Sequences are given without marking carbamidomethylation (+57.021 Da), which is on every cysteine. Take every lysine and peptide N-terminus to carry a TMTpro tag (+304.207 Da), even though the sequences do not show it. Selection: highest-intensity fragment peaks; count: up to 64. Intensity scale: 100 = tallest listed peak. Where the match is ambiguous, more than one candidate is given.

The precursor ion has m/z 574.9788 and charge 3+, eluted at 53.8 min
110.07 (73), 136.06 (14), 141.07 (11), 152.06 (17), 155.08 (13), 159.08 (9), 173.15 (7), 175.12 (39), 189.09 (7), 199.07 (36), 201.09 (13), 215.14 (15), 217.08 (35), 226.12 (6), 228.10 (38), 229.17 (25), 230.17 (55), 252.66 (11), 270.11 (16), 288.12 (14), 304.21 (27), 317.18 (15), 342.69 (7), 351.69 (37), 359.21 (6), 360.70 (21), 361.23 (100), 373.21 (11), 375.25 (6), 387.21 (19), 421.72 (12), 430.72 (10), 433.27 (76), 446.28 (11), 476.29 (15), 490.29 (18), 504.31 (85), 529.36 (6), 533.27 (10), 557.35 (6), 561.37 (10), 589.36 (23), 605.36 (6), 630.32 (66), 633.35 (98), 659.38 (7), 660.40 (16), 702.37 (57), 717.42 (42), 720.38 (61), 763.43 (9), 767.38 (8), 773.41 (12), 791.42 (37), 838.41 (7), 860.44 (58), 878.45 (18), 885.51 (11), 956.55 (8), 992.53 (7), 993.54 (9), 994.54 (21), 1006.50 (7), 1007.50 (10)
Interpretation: GAGVAGPAAHPGVSDR
Confidence: firm
Mods: only the fixed ones; Explained intensity: 27%; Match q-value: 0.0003; From protein: Glucoside xylosyltransferase 1 (GXYLT1, Q4G148); Location: 59-74; Observed mass: 1721.915 Da; Order taken from the database: G1-A2, P7-A8, G12-D15
Matched peaks:
y1	175.12
y5	533.27
y6	630.32
y7	767.38
y8	838.41
y10	1006.50
b2	433.27
b3	490.29
b4	589.36
b5	660.40
b6	717.42
b8	885.51
b9	956.55
a4	561.37
int. AGP	226.12
Imm-H	110.07

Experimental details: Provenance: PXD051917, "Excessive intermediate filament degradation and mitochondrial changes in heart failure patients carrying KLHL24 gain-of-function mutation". Sample from Homo sapiens. Digestion of the proteins employed trypsin. How were the spectra acquired? On Orbitrap Exploris 480, using HCD.